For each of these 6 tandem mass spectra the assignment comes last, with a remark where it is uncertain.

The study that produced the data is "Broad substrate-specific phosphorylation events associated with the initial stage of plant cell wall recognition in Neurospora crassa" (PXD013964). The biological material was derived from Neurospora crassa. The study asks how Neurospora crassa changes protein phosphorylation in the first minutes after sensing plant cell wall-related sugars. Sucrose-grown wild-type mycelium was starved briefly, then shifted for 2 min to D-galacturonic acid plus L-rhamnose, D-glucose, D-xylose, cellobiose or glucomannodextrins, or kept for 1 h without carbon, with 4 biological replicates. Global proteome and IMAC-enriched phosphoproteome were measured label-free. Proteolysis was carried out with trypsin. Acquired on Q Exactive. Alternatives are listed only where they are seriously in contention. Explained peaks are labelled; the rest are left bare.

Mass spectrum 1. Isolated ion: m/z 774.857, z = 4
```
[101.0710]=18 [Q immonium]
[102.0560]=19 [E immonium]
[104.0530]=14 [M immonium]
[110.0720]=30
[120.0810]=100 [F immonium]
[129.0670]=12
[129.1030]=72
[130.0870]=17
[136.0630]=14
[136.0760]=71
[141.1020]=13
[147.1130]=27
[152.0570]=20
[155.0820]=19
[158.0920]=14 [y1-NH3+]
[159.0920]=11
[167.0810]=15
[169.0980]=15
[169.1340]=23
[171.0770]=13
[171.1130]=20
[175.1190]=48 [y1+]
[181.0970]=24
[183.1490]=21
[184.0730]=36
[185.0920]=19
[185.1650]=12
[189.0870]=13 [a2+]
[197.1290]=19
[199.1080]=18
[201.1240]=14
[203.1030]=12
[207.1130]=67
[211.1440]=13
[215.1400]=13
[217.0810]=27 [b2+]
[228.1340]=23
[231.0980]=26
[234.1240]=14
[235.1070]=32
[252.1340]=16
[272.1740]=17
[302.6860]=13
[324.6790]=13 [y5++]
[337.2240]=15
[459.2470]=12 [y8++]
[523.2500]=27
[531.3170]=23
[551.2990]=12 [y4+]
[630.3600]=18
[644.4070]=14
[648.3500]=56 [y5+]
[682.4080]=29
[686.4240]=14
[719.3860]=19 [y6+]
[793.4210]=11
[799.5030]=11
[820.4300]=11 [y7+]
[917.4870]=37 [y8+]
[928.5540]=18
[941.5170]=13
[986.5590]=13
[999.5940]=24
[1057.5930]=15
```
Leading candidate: TDS[+79.9663]AFLRPVLMSSASFSEGDPTAPTFQR isolated at M+1
Estimated confidence: moderate, 75%
Runners-up: T[+79.9663]DSAFLRPVLMSSASFSEGDPTAPTFQR isolated at M+1 (very weak, 10%); another sequence or form (very weak, 15%)
Same sequence; the site is what is uncertain.
Measured neutral mass: 3095.399 Da (M+1 peak)

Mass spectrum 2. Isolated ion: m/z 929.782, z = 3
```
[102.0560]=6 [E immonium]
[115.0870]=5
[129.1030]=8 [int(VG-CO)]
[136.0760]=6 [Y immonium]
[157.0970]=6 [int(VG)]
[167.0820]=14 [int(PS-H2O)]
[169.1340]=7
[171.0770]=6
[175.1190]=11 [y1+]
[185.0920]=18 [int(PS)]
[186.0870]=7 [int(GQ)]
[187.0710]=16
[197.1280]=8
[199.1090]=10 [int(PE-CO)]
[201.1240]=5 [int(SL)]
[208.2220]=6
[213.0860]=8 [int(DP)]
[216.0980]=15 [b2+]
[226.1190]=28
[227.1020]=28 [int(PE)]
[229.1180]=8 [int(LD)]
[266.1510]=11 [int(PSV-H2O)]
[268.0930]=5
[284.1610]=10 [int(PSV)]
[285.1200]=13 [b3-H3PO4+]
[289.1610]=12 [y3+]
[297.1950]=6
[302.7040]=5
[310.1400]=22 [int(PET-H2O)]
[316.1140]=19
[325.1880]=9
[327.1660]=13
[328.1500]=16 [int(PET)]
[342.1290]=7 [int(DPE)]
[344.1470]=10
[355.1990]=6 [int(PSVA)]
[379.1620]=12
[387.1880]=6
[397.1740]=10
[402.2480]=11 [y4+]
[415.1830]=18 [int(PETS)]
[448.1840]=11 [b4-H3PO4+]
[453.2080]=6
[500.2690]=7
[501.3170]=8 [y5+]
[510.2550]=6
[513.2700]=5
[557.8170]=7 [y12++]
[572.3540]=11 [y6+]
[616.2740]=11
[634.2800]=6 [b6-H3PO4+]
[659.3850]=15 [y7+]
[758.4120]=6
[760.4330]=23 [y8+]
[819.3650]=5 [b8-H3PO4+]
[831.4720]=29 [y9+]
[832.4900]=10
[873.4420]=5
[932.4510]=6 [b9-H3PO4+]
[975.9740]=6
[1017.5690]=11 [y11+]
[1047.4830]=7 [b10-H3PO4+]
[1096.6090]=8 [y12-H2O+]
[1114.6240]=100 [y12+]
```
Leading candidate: SQS[+79.9663]YSVGQLDPETSLPSVATSAVLGGR isolated at M+1
Estimated confidence: weak, 50%
Runners-up: SQSYS[+79.9663]VGQLDPETSLPSVATSAVLGGR isolated at M+1 (very weak, 35%); S[+79.9663]QSYSVGQLDPETSLPSVATSAVLGGR isolated at M+1 (very weak, 5%)
Same sequence; the site is what is uncertain.
Measured neutral mass: 2786.324 Da (M+1 peak)

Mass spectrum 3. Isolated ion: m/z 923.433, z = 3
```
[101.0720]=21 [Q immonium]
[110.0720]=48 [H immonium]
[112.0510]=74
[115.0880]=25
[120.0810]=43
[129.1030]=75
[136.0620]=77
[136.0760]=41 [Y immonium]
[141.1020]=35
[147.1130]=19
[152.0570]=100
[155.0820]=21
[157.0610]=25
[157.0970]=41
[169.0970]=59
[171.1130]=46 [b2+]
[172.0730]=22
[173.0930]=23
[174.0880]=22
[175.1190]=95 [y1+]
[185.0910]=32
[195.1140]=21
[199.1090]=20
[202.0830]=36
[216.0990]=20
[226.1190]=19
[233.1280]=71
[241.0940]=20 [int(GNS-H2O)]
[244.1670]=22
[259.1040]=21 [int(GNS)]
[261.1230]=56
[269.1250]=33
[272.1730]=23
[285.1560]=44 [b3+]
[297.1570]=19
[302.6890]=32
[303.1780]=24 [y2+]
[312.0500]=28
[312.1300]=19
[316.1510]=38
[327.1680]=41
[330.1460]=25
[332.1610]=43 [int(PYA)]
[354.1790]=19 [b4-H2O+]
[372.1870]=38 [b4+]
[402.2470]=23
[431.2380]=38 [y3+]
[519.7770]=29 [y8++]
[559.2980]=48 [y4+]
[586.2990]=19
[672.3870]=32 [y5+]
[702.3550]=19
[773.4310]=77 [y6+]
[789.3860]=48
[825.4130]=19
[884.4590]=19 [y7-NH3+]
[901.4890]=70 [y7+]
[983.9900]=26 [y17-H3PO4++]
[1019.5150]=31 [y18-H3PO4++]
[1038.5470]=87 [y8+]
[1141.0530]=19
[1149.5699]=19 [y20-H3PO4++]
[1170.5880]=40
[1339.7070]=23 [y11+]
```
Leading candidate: LGNSPYASQNQS[+79.9663]TTSIHQTLQQQR isolated at M+1
Estimated confidence: weak, 40%
Runners-up: LGNSPYASQNQST[+79.9663]TSIHQTLQQQR isolated at M+1 (very weak, 30%); LGNSPYAS[+79.9663]QNQSTTSIHQTLQQQR isolated at M+1 (very weak, 20%)
Same sequence; the site is what is uncertain.
Measured neutral mass: 2767.277 Da (M+1 peak)

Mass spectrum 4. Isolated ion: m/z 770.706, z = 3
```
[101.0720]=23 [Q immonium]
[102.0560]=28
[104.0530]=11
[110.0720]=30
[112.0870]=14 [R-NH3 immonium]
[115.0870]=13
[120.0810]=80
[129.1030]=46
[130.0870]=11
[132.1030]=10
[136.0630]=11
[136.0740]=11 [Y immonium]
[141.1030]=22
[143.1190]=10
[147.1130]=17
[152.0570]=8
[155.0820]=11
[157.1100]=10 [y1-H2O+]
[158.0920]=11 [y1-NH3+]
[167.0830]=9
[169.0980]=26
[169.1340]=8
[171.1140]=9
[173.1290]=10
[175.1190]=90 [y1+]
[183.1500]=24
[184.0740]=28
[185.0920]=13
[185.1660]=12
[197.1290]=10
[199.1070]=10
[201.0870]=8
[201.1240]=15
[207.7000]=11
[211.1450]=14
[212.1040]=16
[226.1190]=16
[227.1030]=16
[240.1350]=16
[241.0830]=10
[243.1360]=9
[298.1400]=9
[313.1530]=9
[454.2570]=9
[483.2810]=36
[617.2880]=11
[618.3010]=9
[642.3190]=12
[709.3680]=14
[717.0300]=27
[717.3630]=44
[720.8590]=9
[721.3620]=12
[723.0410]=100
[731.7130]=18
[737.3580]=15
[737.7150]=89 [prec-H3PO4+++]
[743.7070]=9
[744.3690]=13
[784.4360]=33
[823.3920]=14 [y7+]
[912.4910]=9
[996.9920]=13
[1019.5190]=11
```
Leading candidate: RPQVQPS[+79.9663]TSAPTRPSSYVDR isolated at M+1
Estimated confidence: very weak, 20%
Runners-up: RPQVQPSTS[+79.9663]APTRPSSYVDR isolated at M+1 (very weak, 15%); RPQVQPST[+79.9663]SAPTRPSSYVDR isolated at M+1 (very weak, 10%); RPQVQPSTSAPT[+79.9663]RPSSYVDR isolated at M+1 (very weak, 10%); another sequence or form (weak, 45%)
Same sequence; the site is what is uncertain.
Measured neutral mass: 2309.096 Da (M+1 peak)

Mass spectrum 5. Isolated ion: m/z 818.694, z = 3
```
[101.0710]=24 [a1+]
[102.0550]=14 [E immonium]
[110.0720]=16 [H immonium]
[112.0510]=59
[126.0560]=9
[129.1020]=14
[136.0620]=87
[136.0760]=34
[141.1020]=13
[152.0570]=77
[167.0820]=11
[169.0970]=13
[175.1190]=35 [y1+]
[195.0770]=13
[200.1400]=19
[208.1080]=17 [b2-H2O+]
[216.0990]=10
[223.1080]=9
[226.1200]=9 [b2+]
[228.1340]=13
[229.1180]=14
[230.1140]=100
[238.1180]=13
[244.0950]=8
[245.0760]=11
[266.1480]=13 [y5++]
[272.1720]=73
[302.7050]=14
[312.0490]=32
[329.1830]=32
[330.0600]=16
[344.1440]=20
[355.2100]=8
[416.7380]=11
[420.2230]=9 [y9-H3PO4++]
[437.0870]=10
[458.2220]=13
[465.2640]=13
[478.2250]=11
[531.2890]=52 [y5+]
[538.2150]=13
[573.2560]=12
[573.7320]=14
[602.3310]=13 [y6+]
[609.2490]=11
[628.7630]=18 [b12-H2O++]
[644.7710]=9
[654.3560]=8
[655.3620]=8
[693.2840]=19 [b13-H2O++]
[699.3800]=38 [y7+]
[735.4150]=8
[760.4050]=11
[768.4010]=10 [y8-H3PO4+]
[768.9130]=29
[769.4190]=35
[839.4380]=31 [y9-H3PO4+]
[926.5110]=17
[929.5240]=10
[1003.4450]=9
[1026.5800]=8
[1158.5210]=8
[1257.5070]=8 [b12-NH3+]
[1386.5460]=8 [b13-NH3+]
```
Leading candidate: QPTPAPEHDEGDELAS[+79.9663]PAPTTGR isolated at M+1
Estimated confidence: strong, 90%
Molecular formula: C99H154N29O42P; Share of listed intensity explained: 25%; Measured neutral mass: 2453.060 Da (M+1 peak); Order taken from the database: Q1-P2, T3-S16, P19-G22

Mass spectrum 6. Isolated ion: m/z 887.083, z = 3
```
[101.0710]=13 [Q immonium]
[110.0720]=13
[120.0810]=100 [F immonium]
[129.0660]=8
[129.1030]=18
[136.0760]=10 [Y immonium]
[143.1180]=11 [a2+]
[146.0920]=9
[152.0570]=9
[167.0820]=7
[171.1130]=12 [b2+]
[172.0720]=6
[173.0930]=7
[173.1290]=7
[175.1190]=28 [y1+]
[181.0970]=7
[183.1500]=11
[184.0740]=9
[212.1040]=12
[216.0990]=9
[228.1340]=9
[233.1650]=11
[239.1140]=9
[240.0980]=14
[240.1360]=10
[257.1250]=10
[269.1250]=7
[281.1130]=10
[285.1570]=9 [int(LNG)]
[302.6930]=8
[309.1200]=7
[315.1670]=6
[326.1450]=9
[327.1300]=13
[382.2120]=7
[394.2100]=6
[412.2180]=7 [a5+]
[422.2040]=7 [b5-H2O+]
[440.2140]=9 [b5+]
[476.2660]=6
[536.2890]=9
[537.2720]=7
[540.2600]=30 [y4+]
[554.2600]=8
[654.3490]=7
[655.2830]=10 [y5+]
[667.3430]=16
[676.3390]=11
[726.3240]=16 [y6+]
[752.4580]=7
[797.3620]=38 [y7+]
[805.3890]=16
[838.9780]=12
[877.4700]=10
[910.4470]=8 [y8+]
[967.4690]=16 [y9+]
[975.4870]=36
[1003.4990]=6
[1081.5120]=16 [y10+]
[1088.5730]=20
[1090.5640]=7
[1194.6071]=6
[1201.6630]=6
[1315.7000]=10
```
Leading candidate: VAPN[+0.9840]GLAT[+79.9663]PSNSQFLNGIAADYMAR
Estimated confidence: weak, 50%
Runners-up: VAPNGLAT[+79.9663]PSNSQFLNGIAADYMAR isolated at M+1 (very weak, 25%); VAPNGLATPSNS[+79.9663]QFLNGIAADYMAR isolated at M+1 (very weak, 5%); VAPNGLATPS[+79.9663]NSQFLNGIAADYMAR isolated at M+1 (very weak, 5%); another sequence or form (very weak, 15%)
Measured neutral mass: 2658.227 Da